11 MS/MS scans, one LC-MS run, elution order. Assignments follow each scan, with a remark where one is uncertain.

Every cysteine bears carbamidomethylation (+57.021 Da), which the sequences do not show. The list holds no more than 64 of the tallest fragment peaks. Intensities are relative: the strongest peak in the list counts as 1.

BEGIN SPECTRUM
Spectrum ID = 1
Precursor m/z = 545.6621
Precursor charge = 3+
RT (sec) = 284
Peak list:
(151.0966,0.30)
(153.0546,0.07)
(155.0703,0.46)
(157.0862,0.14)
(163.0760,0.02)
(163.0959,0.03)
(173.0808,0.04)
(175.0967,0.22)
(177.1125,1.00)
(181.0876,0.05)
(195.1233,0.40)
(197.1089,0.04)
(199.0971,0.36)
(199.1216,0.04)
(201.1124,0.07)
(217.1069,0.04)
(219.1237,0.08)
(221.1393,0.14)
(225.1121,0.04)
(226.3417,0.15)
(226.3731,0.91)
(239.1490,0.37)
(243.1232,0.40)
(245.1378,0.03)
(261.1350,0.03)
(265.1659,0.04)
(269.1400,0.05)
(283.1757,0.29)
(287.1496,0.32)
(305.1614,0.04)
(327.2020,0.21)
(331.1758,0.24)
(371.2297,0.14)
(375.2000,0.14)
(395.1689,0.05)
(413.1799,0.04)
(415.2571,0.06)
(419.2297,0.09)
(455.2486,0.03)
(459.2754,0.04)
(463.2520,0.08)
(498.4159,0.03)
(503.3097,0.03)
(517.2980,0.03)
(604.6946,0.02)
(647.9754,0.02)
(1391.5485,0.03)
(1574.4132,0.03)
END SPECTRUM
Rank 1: no reliable match

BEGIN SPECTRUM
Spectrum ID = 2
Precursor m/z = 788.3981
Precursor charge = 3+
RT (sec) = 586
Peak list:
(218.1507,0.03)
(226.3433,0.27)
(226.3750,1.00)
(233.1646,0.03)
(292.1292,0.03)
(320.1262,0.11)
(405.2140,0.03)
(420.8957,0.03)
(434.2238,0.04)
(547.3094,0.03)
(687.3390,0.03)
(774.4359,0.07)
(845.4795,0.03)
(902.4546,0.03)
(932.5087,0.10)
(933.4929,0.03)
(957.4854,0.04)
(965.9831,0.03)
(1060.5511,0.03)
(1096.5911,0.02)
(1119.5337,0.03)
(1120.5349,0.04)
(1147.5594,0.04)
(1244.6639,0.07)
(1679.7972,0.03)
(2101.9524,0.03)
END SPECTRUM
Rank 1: none found

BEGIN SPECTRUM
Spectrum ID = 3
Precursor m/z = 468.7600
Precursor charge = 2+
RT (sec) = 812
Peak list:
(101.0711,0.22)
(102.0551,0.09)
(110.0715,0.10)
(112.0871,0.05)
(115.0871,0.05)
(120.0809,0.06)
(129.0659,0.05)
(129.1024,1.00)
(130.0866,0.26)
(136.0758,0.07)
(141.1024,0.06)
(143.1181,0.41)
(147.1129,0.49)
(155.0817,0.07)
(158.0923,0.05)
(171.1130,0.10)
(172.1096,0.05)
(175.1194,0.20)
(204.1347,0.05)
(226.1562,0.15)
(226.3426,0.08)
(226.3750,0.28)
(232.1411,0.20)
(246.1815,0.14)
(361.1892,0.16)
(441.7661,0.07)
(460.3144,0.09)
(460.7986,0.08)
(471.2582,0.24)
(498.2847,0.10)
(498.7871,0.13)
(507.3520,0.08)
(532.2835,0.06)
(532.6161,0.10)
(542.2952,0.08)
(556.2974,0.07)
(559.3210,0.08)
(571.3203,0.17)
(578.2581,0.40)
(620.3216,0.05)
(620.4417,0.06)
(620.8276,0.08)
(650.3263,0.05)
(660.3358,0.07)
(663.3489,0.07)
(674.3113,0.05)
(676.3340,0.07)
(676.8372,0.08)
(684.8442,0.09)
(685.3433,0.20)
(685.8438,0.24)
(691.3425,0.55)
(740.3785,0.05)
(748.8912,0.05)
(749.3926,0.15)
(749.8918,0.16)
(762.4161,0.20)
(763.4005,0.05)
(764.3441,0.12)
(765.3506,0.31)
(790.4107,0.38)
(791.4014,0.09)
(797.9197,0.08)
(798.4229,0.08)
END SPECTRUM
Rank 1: RYEEIVK
Match confidence: about even, 50%
Competing matches: other, about even, 50%
Labelled peaks:
ion	m/z
imm E	102.0551
imm R-17	112.0871
y1-18	129.1024
y1-17	130.0866
imm Y	136.0758
y1	147.1129
y2	246.1815
b4	578.2581
a5	663.3489
b5-17	674.3113
b5	691.3425
a6	762.4161
b6	790.4107

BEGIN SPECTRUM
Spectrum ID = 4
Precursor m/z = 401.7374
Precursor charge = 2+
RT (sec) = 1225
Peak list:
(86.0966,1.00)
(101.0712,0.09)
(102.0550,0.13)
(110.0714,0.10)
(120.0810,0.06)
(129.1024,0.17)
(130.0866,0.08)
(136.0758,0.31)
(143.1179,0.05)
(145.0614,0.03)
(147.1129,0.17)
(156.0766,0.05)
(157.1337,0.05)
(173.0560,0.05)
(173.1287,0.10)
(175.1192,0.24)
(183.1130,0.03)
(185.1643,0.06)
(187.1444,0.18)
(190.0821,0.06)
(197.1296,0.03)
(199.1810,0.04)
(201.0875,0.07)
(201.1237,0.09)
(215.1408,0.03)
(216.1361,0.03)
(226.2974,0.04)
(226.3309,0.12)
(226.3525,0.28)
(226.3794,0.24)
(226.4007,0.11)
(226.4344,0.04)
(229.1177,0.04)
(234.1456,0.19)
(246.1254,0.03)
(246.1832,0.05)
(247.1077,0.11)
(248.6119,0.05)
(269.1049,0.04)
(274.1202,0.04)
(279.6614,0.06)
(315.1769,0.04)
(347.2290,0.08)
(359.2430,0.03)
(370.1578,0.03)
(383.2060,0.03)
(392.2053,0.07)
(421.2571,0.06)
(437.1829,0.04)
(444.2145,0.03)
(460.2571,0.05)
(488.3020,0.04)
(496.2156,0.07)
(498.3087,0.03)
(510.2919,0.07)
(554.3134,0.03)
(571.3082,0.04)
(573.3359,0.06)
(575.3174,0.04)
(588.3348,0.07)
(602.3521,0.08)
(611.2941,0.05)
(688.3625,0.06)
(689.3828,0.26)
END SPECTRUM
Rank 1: LSNLEVK
Match confidence: more likely than not, 70%
Competing matches: other, less likely, 30%
Labelled peaks:
ion	m/z
imm L/I	86.0966
imm E	102.0550
y1-18	129.1024
y1-17	130.0866
y1	147.1129
a2	173.1287
b2-18	183.1130
b2	201.1237
y2	246.1832
y5	602.3521
y6	689.3828

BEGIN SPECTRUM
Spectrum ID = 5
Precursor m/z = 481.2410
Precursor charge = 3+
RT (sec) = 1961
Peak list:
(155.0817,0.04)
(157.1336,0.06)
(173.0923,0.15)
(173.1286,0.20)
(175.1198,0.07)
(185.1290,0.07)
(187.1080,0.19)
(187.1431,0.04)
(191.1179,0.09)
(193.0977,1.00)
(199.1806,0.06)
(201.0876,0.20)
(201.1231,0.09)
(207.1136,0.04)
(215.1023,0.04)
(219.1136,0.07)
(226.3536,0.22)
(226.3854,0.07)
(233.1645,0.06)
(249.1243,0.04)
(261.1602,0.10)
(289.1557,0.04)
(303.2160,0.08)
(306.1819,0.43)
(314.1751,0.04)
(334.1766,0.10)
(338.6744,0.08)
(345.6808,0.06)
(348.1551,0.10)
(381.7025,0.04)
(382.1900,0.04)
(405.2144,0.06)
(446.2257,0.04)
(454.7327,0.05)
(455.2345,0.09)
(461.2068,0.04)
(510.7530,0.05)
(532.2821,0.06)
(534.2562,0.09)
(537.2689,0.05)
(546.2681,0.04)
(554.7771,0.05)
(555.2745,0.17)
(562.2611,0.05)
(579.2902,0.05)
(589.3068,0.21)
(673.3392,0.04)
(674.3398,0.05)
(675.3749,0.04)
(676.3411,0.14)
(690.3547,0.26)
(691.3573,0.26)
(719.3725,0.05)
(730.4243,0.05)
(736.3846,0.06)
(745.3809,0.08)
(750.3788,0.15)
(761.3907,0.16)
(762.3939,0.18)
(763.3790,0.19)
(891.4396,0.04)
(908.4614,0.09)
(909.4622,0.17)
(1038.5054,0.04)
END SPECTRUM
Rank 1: unknown

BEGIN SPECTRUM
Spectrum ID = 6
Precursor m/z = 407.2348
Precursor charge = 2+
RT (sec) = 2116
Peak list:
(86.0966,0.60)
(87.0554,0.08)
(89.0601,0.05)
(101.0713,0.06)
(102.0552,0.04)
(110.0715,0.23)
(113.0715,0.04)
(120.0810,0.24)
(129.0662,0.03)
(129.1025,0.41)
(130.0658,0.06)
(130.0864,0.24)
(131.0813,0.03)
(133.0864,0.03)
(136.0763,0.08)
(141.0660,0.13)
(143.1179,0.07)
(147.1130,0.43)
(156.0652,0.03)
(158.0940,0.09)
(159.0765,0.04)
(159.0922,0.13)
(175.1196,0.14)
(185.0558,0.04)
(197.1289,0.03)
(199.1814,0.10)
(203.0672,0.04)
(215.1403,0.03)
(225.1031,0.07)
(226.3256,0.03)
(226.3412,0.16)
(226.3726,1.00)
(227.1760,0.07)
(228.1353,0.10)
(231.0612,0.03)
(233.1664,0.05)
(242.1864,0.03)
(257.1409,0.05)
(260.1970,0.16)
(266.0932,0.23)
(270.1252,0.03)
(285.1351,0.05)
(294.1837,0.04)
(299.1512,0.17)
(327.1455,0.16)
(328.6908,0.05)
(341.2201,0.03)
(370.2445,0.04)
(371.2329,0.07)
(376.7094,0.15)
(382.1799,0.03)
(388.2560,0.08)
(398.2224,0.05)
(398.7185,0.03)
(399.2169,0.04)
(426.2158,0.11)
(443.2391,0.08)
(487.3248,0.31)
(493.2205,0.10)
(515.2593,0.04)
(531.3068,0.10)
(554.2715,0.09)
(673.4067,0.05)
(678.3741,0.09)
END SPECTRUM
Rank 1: none found

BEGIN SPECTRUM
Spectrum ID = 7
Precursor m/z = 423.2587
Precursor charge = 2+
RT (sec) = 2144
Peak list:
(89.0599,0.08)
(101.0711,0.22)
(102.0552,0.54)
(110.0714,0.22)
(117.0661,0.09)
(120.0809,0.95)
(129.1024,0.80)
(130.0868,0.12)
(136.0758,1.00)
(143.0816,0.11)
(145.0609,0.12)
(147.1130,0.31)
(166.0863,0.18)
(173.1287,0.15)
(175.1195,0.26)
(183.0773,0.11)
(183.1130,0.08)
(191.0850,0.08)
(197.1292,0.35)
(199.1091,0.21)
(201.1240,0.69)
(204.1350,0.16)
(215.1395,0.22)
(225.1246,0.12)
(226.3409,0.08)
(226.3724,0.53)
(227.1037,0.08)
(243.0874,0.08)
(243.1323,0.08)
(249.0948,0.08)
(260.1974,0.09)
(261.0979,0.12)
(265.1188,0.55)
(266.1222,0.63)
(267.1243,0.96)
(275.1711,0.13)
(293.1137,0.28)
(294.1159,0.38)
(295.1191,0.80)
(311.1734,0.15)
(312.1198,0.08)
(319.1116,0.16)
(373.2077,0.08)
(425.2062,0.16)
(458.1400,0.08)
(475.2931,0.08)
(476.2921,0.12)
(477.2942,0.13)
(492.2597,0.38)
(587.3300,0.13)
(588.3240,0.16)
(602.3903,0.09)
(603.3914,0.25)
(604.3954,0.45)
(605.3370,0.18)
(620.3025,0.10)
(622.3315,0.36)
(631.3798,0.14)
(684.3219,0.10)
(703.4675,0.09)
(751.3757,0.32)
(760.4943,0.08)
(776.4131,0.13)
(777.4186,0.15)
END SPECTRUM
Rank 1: no peptide assigned

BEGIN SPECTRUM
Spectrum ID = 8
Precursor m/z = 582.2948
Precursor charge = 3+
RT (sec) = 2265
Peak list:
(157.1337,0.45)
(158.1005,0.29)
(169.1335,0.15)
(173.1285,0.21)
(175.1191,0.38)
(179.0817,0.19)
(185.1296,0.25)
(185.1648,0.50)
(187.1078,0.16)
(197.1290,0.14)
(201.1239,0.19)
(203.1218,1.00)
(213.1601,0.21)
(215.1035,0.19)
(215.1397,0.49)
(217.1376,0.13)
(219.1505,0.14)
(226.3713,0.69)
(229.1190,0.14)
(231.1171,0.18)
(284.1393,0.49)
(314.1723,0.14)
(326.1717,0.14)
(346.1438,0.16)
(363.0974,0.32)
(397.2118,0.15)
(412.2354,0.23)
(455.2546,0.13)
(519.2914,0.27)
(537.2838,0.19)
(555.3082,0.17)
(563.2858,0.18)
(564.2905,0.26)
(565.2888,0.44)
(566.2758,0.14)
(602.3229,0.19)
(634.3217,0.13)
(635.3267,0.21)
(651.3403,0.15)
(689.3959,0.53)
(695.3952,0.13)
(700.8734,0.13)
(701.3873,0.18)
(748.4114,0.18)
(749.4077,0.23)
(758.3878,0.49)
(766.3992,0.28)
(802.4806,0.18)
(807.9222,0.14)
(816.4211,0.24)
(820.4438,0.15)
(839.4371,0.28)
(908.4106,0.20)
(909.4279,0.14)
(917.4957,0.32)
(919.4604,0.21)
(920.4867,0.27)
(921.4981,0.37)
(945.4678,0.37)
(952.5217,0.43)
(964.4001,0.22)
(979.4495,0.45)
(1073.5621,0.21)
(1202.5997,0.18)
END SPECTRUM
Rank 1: no confident match

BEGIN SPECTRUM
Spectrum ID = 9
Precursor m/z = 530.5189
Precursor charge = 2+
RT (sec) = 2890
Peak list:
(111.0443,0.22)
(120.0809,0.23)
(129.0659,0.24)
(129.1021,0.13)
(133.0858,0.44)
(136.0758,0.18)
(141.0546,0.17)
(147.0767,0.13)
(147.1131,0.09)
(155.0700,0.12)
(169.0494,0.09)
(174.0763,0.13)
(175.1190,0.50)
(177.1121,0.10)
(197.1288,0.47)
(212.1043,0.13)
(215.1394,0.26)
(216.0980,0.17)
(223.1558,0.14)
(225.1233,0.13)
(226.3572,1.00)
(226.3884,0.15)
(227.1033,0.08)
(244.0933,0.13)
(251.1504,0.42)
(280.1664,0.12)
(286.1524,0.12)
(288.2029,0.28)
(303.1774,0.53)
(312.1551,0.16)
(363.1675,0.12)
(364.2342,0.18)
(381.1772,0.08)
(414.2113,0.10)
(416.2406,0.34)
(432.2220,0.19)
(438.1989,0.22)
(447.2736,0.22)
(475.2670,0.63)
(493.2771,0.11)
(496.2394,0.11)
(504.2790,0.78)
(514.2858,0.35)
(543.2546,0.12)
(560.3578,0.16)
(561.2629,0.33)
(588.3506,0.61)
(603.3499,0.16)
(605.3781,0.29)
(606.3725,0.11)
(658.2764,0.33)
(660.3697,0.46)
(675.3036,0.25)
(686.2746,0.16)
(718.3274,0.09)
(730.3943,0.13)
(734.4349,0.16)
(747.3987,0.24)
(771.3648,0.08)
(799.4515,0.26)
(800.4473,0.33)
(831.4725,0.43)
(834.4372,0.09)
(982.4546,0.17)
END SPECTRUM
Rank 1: no peptide assigned

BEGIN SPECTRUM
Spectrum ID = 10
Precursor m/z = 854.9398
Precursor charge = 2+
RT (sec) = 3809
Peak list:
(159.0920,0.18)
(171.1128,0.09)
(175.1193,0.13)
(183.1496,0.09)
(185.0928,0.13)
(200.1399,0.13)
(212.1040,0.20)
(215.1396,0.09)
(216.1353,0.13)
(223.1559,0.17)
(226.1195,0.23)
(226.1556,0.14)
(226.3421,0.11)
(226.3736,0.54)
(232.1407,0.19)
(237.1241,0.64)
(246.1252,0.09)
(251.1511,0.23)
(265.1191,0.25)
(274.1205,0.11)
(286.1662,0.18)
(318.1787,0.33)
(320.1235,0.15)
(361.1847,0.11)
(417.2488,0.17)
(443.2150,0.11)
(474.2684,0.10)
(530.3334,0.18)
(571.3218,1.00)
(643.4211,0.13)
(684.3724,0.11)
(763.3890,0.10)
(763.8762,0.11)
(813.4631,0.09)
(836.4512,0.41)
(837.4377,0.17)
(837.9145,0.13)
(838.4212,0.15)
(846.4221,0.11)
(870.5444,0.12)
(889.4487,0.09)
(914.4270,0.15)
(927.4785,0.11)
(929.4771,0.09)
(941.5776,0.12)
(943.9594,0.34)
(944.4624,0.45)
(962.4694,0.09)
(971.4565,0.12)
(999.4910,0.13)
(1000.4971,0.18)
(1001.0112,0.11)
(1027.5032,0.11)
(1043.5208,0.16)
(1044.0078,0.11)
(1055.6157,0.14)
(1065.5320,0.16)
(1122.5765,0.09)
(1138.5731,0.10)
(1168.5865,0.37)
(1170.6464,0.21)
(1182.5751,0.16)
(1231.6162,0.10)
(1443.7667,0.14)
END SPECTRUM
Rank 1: no confident match

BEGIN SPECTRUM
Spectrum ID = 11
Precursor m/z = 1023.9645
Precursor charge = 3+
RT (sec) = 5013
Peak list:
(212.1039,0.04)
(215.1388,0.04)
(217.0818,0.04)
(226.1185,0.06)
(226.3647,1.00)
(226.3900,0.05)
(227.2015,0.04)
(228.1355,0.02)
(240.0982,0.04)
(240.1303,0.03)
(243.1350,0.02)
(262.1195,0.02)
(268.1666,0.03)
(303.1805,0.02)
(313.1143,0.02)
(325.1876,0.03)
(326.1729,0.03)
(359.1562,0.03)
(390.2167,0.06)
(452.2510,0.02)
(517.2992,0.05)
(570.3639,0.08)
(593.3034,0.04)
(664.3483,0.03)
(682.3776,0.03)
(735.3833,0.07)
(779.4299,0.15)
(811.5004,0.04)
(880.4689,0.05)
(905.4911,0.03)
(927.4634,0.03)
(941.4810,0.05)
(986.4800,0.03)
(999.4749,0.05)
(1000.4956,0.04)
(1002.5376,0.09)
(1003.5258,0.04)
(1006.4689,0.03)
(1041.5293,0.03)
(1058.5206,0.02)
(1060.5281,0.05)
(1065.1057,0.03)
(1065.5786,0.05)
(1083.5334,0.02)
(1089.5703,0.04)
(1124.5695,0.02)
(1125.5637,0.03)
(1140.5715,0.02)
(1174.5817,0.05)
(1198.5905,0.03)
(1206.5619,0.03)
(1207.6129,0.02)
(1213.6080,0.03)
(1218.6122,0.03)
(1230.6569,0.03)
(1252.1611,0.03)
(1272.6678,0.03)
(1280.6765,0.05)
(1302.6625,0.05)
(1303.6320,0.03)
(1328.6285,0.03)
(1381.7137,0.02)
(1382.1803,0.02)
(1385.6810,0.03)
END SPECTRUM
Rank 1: no reliable match

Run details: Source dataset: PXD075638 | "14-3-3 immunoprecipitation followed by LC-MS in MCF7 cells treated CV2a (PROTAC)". The sample was sourced from Homo sapiens. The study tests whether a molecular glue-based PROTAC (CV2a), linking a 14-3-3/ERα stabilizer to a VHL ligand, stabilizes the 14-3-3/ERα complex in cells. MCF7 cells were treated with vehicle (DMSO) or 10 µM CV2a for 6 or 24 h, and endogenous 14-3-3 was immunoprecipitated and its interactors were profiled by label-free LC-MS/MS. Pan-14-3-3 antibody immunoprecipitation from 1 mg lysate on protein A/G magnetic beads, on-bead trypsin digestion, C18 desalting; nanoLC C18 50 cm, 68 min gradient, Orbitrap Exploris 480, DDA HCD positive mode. Recorded for this sample: strain: MCF7; material: cells; extract: pan-14-3-3 immunoprecipitation. Proteolysis was carried out with trypsin. The instrument was Orbitrap Exploris 480, and the fragmentation method was HCD.